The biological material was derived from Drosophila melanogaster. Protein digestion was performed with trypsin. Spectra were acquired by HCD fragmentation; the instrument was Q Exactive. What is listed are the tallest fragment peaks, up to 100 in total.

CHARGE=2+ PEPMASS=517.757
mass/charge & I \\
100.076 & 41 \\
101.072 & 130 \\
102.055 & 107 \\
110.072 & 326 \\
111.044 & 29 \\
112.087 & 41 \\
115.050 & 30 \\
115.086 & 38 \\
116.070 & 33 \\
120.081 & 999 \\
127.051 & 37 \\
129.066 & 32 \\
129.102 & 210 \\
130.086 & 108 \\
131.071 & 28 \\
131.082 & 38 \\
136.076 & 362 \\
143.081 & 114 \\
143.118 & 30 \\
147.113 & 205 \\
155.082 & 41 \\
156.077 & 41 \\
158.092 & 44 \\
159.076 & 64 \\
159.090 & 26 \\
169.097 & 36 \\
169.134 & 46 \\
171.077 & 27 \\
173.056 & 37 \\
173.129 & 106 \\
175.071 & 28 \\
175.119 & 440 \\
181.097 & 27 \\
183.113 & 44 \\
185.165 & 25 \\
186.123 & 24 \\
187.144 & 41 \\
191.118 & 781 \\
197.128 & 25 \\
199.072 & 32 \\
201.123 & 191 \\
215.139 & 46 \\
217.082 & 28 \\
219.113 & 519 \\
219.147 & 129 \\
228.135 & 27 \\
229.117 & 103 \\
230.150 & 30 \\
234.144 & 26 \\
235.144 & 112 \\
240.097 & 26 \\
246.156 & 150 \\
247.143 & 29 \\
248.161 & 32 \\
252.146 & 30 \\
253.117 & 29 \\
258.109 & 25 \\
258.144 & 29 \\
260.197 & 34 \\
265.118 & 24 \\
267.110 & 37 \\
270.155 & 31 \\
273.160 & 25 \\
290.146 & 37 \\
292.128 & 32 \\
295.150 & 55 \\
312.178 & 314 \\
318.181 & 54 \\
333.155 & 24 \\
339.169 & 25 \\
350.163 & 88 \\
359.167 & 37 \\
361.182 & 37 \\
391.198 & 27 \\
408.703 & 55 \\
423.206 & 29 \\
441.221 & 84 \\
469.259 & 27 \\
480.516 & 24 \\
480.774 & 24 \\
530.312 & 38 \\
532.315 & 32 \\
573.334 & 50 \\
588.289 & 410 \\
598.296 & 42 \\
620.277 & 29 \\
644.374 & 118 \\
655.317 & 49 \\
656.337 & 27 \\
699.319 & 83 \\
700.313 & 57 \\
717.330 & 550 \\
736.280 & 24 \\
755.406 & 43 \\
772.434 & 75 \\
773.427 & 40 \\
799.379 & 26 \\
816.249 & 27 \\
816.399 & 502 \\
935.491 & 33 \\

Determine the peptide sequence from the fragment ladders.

Given a precursor m/z of 517.757 and a charge of 2+, the neutral mass equals 1033.499 Da.

With water plus a proton (19.018) as the starting point, the y ladder from the C-terminus reads:
y1 175.119: +156.101 = R
y2 312.178: +137.059 = H
y3 441.221: +129.043 = E
y4 588.289: +147.068 = F
y5 717.330: +129.041 = E
y6 816.399: +99.069 = V
From the end of the y ladder to the whole peptide (MH+): 218.11 = a gap that may be A + F (this step gives no order)

We read the b series from the N-terminus, starting from a proton (1.007):
b2 219.113: +218.106 = a gap that may be A + F (this step gives no order)
b3 318.181: +99.068 = V

That gives {218.106}VEFEHR; these steps do not settle the rest.

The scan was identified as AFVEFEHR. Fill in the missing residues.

218.106 = AF (calculated 218.106)
Calculated mass 1033.498 Da; observed 1033.499 Da.

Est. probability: 99%
Ion assignments:
ion	m/z
y1	175.119
y2	312.178
y3	441.221
y4	588.289
y5	717.330
y5++	359.167
y6	816.399
y6++	408.703
b2	219.113
b3	318.181
y1-NH3	158.092
y2-NH3	295.150
y3-H2O	423.206
y5-H2O	699.319
y5-H2O++	350.163
y6-NH3	799.379
a2	191.118
int VE-CO	201.123
int FV-CO	219.147
int VE	229.117
int FV	247.143
int EH	267.110
immonium E	102.055
immonium H	110.072
immonium R-NH3	112.087
immonium F	120.081